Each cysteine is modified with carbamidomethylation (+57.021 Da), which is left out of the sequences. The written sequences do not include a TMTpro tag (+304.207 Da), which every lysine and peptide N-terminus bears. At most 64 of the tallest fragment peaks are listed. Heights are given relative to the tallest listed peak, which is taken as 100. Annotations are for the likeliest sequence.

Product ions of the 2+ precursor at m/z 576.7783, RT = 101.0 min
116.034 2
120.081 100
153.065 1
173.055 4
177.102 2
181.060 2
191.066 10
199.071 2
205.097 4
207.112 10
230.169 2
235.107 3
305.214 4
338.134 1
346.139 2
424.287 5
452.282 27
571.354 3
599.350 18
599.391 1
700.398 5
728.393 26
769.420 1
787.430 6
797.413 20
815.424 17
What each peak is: 191.066: y2 +GD, 338.134: y3 +F, 452.282: b1 +F, 599.350: b2 +F, 728.393: b3 +E, 815.424: b4 +S, 116.034: y1-H2O, 173.055: y2-H2O, 797.413: b4-H2O, 424.287: a1, 571.354: a2, 700.398: a3, 787.430: a4, 177.102: internal FG-CO, 205.097: internal FG, 207.112: internal SF-CO, 235.107: internal SF, 120.081: immonium F, 305.214: tag ion
Proposed peptides: {"FFESFGD": "98%"}
Chemical formula: C49[13C]7H74N8[15N]2O16
Theoretical neutral mass: 1151.5460 Da
Mass error: -3.4 ppm
Bond coverage: 5 of 6
Measured neutral mass: 1151.542 Da
Cleavage: one end was not made by the enzyme

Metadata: Sample from Homo sapiens. The sample was digested using trypsin. Mass spectrometer: Orbitrap Exploris 480. Fragmentation method: HCD.